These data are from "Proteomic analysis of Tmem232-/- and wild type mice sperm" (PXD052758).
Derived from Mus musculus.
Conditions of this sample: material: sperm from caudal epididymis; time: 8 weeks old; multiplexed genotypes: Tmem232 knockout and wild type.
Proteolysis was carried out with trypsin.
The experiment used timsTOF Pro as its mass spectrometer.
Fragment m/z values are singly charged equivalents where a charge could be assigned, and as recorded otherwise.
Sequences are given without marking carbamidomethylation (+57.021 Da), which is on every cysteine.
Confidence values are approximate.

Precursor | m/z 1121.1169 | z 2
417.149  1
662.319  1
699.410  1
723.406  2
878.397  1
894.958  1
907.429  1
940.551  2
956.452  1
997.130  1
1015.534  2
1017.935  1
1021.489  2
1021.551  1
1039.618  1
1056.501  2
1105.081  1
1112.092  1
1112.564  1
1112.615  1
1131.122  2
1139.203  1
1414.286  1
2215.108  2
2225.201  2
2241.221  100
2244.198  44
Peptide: KSDFNGLNNVLVIELGGNPLK (0.60)
Measured neutral mass: 2240.219 Da
Annotation: 940.551: y9; 1039.618: y10; 1112.092: parent-H2O++; 1112.615: parent-NH3++; 2241.221: parent